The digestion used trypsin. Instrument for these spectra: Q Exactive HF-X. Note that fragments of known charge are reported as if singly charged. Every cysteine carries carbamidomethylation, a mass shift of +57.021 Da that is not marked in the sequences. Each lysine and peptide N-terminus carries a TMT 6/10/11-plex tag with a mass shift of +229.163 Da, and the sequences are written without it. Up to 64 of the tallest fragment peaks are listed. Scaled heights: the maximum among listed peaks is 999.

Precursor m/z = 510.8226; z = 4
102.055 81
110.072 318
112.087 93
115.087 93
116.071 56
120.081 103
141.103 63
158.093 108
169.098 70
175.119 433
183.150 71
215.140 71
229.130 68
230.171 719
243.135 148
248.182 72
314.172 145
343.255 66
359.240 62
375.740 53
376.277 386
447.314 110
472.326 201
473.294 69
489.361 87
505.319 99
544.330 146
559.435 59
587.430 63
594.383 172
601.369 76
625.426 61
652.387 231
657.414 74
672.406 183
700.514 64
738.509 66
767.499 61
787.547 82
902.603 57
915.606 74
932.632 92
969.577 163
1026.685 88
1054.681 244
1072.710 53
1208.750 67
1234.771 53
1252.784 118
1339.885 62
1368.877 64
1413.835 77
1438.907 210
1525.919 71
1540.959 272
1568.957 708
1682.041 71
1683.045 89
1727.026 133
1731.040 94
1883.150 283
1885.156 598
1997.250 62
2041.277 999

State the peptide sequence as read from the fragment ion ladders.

The precursor m/z of 510.8226 at charge 4+ translates to a neutral mass of 2039.261 Da.

Reading from the C-terminal end, the y series starts at water plus a proton (19.018):
y1 175.119: +156.101 = R
y3 359.240: +184.121 = tentatively A + L/I, order unknown
y4 472.326: +113.086 = L/I
y5 601.369: +129.043 = E
y6 672.406: +71.037 = A
y? 969.577: +297.171 = unidentified residues
Delta mass, final y ion to intact peptide (MH+): 1070.69 = unidentified residues

b ions read from the N-terminal end; the starting point is a proton (1.007):
b1 587.430: +586.423 = K(+229.16) with the terminal +229.16
b2 700.514: +113.084 = L/I
b3 787.547: +87.033 = S
b4 915.606: +128.059 = Q
b? 1368.877: +453.271 = unidentified residues
b? 1568.957: +200.080 = tentatively A + E, order unknown
b? 1682.041: +113.084 = L/I
Step from the last b ion to MH+ less water: 340.22 = unidentified residues

b 915.606 plus y 969.577 differs from the neutral mass plus two protons by 156.09 = R

Result: KLSQR{297.171}AEL{184.121}R, incomplete where a mass is shown. Each L may be isoleucine.

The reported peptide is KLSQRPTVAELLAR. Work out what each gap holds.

Gap 297.171 -> PTV (297.169)
Gap 184.121 -> LA (184.121)
The whole peptide comes to 2039.262 Da, against 2039.261 measured.

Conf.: 99%
Matched peaks: y1 = 175.12; y3 = 359.24; y4 = 472.33; y5 = 601.37; y6 = 672.41; y9 = 969.58; b1 = 587.43; b2 = 700.51; b3 = 787.55; b4 = 915.61; b8 = 1368.88; b10 = 1568.96; b11 = 1682.04; y1-NH3 = 158.09; y2-NH3 = 229.13; b5-NH3 = 1054.68; b7-NH3 = 1252.78; a1 = 559.44; a10 = 1540.96; int. AEL = 314.17; immonium E = 102.06; immonium R-NH3 = 112.09; tag ion = 230.17; b11 iso1 = 1683.05